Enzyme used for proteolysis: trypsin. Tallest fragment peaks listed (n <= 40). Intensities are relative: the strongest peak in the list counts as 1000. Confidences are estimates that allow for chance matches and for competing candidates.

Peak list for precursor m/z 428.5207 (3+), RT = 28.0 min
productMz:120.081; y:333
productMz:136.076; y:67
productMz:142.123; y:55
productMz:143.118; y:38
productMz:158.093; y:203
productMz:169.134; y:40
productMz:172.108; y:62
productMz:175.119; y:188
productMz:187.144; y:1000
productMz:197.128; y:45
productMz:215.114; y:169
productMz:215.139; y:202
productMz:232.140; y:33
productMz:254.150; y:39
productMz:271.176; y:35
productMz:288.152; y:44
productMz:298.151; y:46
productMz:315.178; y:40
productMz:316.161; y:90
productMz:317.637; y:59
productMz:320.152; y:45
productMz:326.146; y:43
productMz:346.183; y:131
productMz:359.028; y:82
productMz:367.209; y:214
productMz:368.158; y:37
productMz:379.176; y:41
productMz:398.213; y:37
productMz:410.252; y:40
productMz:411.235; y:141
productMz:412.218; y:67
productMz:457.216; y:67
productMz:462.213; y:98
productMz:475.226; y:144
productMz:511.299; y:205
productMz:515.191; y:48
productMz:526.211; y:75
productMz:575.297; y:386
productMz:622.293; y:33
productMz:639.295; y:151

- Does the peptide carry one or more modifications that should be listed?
  Yes. Modification(s): oxidation on M4.

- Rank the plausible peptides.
  TEHM[+15.9949]FFEGNR
Estimated probability: 0.99

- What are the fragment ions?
  120.081 -> imm(F), 158.093 -> y1-17, 175.119 -> y1, 346.183 -> y3, 368.158 -> b3, 457.216 -> y4-18, 475.226 -> y4, 515.191 -> b4, 622.293 -> y5

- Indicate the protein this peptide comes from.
  Pyruvate, phosphate dikinase (ppdK, A0A918Q8T7, Echinicola pacifica), residues 560 to 569.

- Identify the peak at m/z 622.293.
  The signal at m/z 622.293 corresponds to y5, namely the last 5 residues (FEGNR), charge 1+.

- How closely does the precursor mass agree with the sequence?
  A theoretical m/z of 428.5206 puts the error at +0.2 ppm.

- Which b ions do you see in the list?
  b3 and b4.